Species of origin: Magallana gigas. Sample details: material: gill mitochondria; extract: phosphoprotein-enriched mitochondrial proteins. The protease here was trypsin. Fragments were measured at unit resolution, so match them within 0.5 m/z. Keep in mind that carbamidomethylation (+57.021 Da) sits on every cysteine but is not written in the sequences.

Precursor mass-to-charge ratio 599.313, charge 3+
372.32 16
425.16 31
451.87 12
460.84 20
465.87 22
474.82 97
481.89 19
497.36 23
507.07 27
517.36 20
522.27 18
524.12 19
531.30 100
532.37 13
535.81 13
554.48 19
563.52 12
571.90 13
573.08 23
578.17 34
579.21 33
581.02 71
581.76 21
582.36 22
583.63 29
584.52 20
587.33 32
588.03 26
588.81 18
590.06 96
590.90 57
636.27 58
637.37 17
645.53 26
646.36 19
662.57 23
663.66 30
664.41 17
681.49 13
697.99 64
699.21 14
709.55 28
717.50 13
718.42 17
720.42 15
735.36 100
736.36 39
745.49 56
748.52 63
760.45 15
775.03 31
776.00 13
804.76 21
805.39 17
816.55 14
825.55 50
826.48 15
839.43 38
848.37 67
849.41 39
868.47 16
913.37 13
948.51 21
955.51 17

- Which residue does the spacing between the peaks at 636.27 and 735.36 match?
  The difference is 99.09, which corresponds to valine (V), residue mass 99.07.

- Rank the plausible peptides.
  - HKPVEEEVIVEQMTK, high, 99%

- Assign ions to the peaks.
  b7^2 or y7^2 at 425.16, b8^2 at 474.82, y4 at 507.07, b9^2 at 531.30, b10^2 at 581.02, y5 at 636.27, y5 isotope at 637.37, b11^2 at 645.53, b12^2 at 709.55, y12^2 at 717.50, b6 at 720.42, y6 at 735.36, y6 isotope at 736.36, b13^2 at 775.03, b14-18^2 at 816.55, b14^2 at 825.55, y7 at 848.37, b8 at 948.51

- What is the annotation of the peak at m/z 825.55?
  m/z 825.55 is identified as b14^2, representing the first 14 residues (HKPVEEEVIVEQMT), charge 2+.

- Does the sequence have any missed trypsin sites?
  No missed cleavages.

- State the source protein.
  Ribosome-binding protein 1 (CGI_10004563, K1PHS4), residues 177 to 191; it is shared, with other genes numbering 2.